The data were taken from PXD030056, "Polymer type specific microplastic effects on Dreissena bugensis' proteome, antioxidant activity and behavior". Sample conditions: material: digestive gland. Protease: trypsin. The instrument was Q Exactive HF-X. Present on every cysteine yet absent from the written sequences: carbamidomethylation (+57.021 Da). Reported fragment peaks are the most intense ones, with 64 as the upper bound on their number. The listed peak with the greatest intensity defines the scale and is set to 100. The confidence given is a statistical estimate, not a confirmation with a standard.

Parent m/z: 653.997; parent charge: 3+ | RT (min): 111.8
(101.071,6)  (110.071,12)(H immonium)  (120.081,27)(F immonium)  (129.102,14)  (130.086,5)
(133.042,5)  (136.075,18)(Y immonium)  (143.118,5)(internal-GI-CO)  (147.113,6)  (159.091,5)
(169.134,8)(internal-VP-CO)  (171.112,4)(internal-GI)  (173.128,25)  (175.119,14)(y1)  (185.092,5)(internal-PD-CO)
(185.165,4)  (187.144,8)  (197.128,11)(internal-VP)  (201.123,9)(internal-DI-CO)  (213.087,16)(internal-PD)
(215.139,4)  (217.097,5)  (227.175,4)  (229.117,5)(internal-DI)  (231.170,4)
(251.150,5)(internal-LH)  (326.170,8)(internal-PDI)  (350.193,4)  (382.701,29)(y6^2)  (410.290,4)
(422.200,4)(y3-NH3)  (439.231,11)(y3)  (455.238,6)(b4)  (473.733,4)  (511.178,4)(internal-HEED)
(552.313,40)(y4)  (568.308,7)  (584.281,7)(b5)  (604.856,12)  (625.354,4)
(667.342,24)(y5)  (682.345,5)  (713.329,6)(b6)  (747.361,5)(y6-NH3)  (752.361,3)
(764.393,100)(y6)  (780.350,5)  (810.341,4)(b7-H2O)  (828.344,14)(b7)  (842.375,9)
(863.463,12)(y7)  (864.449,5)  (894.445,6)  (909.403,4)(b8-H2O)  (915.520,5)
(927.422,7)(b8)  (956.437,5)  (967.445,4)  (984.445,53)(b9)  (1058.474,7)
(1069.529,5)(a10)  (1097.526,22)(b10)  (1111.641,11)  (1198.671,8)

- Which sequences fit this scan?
  GFLHEEDVGIVPDIYTR
How sure: confident
Other possibilities: none found

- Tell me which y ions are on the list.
  y1, y3, y4, y5, y6 and y7.

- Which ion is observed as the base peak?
  Peak at m/z 764.393, assigned y6: the last 6 residues (PDIYTR), charge 1+.